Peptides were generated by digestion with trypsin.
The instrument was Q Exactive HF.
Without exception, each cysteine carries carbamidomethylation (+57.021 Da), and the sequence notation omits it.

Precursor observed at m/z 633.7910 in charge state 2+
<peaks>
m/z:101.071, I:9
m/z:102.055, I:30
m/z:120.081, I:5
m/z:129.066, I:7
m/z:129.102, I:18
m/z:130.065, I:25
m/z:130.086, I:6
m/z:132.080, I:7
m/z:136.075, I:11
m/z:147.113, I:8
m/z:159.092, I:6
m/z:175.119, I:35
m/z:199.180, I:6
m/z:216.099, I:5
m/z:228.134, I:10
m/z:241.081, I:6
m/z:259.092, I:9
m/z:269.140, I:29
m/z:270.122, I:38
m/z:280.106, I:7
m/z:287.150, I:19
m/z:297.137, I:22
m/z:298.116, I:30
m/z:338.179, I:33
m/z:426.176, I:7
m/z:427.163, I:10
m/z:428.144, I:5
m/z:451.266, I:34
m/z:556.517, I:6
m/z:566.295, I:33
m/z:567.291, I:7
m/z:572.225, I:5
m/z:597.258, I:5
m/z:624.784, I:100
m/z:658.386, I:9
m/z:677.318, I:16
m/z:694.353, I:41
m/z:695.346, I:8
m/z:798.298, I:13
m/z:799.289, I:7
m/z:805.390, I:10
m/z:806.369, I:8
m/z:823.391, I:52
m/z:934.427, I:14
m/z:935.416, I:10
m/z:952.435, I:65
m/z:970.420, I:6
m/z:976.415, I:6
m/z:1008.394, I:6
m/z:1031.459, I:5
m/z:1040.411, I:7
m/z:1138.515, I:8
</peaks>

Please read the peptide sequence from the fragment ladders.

The precursor sits at m/z 633.7910 with charge 2+, so the neutral mass is 1265.567 Da.

Take water plus a proton (19.018) as the start and read the y series from the C-terminus:
y1 175.119: +156.101 = R
y2 338.179: +163.060 = Y
y3 451.266: +113.087 = L/I
y4 566.295: +115.029 = D
y5 694.353: +128.058 = Q
y6 823.391: +129.038 = E
y7 952.435: +129.044 = E
y8 1138.515: +186.080 = W
The last y ion falls 128.06 short of MH+, which corresponds to Q

Peptide match QWEEQDIYR; calc. mass 1265.568 Da. These steps cannot tell L from I.

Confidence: near certain
What each peak is: 175.12 (y1+), 338.18 (y2+), 451.27 (y3+), 566.30 (y4+), 694.35 (y5+), 823.39 (y6+), 952.44 (y7+), 1138.52 (y8+), 677.32 (y5-NH3+), 805.39 (y6-H2O+), 806.37 (y6-NH3+), 934.43 (y7-H2O+), 935.42 (y7-NH3+), 297.14 (b2-H2O+), 298.12 (b2-NH3+), 426.18 (b3-H2O+), 427.16 (b3-NH3+), 798.30 (b6-H2O+), 799.29 (b6-NH3+), 101.07 (a1+), 287.15 (a2+), 624.78 (precursor-H2O++), 241.08 (internal-EE-H2O), 259.09 (internal-EE), 102.06 (Imm-E), 136.08 (Imm-Y), 159.09 (Imm-W)